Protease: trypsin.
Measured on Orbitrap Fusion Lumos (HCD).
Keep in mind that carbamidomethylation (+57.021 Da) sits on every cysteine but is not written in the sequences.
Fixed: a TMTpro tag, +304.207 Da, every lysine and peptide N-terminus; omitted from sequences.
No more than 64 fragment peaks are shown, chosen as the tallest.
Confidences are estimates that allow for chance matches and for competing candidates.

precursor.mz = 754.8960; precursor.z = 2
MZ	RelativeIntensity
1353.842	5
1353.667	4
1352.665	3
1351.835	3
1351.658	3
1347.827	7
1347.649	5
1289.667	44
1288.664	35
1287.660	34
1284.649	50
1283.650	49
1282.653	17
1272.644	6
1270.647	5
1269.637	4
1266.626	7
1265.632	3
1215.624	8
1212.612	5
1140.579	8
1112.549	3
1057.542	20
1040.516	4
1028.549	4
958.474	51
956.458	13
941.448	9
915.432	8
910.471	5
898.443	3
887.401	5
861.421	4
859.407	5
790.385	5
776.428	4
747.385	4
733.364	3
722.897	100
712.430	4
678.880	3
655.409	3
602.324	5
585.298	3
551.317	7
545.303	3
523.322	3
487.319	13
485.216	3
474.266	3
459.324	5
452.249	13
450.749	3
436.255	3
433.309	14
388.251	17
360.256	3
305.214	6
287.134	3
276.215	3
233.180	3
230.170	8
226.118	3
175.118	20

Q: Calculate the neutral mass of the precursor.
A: (m/z − 1.00728) × 2 = 1507.777 Da.

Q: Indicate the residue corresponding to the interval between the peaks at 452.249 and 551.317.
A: Gap of 99.068 observed, consistent with residue mass 99.068 for valine (V).

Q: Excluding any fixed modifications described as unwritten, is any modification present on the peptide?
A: Yes, as follows: oxidation on M1.

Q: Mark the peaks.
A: y1 at 175.12 | y4 at 474.27 | y5 at 545.30 | y6 at 602.32 | y7 at 733.36 | y8 at 790.39 | y9 at 861.42 | y10 at 958.47 | y11 at 1057.54 | b1 at 452.25 | b2 at 551.32 | b5 at 776.43 | y2-NH3 at 287.13 | y6-NH3 at 585.30 | y10-NH3 at 941.45 | y11-NH3 at 1040.52 | b2-CH4SO at 487.32 | b4-CH4SO at 655.41 | b5-CH4SO at 712.43 | b9-CH4SO at 1028.55 | a2 at 523.32 | parent-CH4SO²⁺ at 722.90 | internal-PAG at 226.12 | internal-PAGMGA at 485.22 | cleaved tag at 305.21

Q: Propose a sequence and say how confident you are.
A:
- M(+15.99)VPAGMGAGLER, secure, 99%